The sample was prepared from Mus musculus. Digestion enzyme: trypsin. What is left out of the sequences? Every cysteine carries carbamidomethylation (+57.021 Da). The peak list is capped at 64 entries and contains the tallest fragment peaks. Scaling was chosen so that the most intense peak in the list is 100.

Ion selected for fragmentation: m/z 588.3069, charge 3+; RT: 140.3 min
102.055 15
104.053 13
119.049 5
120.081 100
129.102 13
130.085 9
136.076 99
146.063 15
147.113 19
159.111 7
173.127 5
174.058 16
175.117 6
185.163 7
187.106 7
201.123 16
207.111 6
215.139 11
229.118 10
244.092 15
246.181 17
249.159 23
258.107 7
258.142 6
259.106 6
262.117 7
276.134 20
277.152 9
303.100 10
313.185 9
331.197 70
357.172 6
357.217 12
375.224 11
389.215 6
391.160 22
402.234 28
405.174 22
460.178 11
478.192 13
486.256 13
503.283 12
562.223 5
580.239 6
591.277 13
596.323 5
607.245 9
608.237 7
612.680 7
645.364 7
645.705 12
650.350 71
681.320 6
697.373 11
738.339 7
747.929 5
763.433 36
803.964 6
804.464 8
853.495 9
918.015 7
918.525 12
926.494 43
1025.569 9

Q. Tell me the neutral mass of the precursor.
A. A neutral mass of 1761.899 Da follows from (m/z − 1.00728) × 3.

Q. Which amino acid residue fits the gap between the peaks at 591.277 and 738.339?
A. They sit 147.062 apart, and that matches phenylalanine (F) (residue mass 147.068).

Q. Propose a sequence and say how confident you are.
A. ISFNEFVYIFQEVK, 99%

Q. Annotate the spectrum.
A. 147.113 = y1+ | 246.181 = y2+ | 375.224 = y3+ | 503.283 = y4+ | 650.350 = y5+ | 763.433 = y6+ | 926.494 = y7+ | 1025.569 = y8+ | 201.123 = b2+ | 591.277 = b5+ | 738.339 = b6+ | 129.102 = y1-H2O+ | 130.085 = y1-NH3+ | 357.217 = y3-H2O+ | 486.256 = y4-NH3+ | 173.127 = a2+ | 229.118 = int. EV | 244.092 = int. NE | 249.159 = int. YI-CO | 258.107 = int. QE | 262.117 = int. FN | 276.134 = int. FQ | 277.152 = int. YI | 389.215 = int. IFQ | 391.160 = int. FNE | 405.174 = int. FQE | 478.192 = int. SFNE | 102.055 = imm(E) | 120.081 = imm(F) | 136.076 = imm(Y)

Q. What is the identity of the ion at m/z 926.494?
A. At m/z 926.494: y7+, corresponding to the last 7 residues (YIFQEVK), charge 1+.

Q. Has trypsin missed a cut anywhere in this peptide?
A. It has none.

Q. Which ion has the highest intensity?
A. m/z 120.081 is due to imm(F), that is, the immonium ion of phenylalanine.